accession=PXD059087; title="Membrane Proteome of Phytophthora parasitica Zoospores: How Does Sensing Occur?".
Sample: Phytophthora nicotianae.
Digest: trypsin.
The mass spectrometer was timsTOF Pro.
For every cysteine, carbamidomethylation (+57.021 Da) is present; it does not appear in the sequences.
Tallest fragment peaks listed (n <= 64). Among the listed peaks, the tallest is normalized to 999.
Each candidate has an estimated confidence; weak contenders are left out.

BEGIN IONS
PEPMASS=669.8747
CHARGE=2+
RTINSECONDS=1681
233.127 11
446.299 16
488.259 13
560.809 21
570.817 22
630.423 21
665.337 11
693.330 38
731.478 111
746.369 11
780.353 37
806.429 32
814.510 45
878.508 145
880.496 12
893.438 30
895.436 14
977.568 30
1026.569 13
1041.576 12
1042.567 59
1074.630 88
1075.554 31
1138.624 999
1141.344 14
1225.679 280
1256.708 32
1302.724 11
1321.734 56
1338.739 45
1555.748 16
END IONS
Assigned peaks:
y4	446.30
y6	630.42
y7	731.48
y8	878.51
y9	1041.58
y10	1138.62
y11	1225.68
b7	780.35
b8	893.44
y8-CH4SO	814.51
y9-CH4SO	977.57
y10-CH4SO	1074.63
y10-H2O++	560.81
b10-H2O	1075.55
precursor	1338.74
int(PYM(ox)TAI)	693.33
Candidates, best first:
#1 ISPYM(ox)TAIISVK	near certain, 99%
Modified residues: oxidation on M5; Chemical formula: C61H103N13O18S; Monoisotopic mass: 1337.7265 Da; Share of listed intensity explained: 86%